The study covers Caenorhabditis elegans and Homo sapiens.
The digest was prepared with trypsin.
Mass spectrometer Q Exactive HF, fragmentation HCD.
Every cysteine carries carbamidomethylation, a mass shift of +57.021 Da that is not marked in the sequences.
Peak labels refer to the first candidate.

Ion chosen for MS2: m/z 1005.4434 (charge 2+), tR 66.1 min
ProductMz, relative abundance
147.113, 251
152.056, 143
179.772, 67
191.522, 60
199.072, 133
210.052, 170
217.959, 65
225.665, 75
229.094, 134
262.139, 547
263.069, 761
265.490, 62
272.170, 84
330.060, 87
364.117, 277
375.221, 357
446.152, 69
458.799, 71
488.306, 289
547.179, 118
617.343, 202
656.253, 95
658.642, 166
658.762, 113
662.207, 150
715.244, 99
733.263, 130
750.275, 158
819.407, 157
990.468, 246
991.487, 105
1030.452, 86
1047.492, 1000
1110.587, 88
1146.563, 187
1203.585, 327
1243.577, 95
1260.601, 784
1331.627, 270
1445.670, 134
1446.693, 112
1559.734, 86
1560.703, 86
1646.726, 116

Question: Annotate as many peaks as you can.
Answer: 1047.492 y10; 1260.601 y13; 263.069 b2; 262.139 y2; 375.221 y3; 1203.585 y12; 488.306 y4; 364.117 b3; 1331.627 y14; 147.113 y1; 990.468 y9; 617.343 y5; 1146.563 y11; 750.275 b7; 819.407 y7; 662.207 b6-17; 1445.670 y15; 229.094 internal NN; 199.072 b2-64; 547.179 b5-18; 1243.577 y13-17; 1559.734 y16; 1030.452 y10-17; 446.152 internal NSDE

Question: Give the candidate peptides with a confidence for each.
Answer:
1. M[Oxidation]DTSNNAGGVGGNSDELLDK | almost certain, 99%

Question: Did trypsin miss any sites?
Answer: None were missed.

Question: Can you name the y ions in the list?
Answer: y1, y2, y3, y4, y5, y7, y9, y10, y11, y12, y13, y14, y15 and y16.

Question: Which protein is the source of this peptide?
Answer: E1 ubiquitin-activating enzyme (uba-1, Q27481, Caenorhabditis elegans), residues 86 to 105.

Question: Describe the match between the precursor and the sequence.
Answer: Taking 1005.4395 as the calculated m/z, the error equals +3.9 ppm.